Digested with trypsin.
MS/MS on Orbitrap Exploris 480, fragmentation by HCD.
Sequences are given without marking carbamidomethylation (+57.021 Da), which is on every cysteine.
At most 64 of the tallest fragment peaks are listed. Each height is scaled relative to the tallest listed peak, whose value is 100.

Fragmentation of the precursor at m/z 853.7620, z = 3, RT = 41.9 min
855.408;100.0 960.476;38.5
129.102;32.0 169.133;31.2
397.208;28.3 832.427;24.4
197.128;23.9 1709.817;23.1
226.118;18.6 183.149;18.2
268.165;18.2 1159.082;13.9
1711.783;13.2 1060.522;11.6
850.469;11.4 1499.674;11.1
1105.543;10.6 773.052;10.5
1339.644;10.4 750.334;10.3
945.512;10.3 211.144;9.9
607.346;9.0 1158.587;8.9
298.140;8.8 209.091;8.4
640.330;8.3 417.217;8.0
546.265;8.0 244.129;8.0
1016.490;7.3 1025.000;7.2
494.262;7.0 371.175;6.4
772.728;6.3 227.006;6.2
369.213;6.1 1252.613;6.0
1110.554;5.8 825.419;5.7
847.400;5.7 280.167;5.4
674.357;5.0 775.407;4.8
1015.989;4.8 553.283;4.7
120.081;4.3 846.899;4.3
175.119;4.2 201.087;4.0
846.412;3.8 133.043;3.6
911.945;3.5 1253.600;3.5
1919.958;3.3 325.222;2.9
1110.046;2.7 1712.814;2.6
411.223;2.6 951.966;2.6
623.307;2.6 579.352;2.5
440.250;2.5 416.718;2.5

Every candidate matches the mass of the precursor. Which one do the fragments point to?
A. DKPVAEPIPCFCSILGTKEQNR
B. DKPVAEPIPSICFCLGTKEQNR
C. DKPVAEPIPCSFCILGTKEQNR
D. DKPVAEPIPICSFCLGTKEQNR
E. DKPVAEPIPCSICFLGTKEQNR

D (DKPVAEPIPICSFCLGTKEQNR). Series b and y, matched ions: 21 for A, 24 for B, 21 for C, 26 for D and 22 for E.

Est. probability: 99%
Identified fragments: 120.081 imm F, 133.043 imm C(cam), 169.133 internal PV-CO, 175.119 y1, 183.149 internal PI-CO, 197.128 internal PV, 201.087 internal AE, 211.144 internal PI, 226.118 b2-H2O, 244.129 b2, 268.165 internal PVA, 298.140 internal AEP, 325.222 internal KPV, 371.175 internal PIC, 397.208 internal PVAE, 411.223 internal AEPI, 416.718 y7(2+), 417.217 y3, 440.250 b4, 494.262 b5-NH3, 546.265 y4, 607.346 internal PVAEPI, 623.307 b6-NH3, 640.330 b6, 674.357 y5, 750.334 y12(2+), 775.407 y6, 832.427 y7, 846.412 y14-H2O(2+), 846.899 y14-NH3(2+), 847.400 y14-NH3(2+)+i, 850.469 b8, 855.408 y14(2+), 911.945 y15(2+), 945.512 y8, 951.966 y16-NH3(2+), 960.476 y16(2+), 1015.989 y17-H2O(2+), 1016.490 y17-NH3(2+), 1025.000 y17(2+), 1060.522 y18(2+), 1105.543 y9, 1110.046 y19(2+), 1110.554 y19(2+)+i, 1158.587 y20(2+), 1159.082 y20(2+)+i, 1252.613 y10, 1339.644 y11, 1499.674 y12, 1709.817 y14, 1919.958 y16